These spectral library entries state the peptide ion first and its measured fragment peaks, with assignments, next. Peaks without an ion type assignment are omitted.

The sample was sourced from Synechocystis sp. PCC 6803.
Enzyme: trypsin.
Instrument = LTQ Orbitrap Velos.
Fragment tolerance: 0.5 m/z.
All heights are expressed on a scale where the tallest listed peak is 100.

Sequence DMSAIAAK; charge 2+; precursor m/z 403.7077
218.28; 2 (y2)
219.12; 26 (a2)
247.18; 23 (b2)
271.39; 30 (y3-H2O)
289.45; 4 (y3)
395.06; 100 (precursor-H2O(2+))
473.43; 8 (y5)
474.42; 2 (y5 iso1)
518.25; 2 (b5)
560.35; 99 (y6)
561.34; 16 (y6 iso1)
Posterior probability: 0.99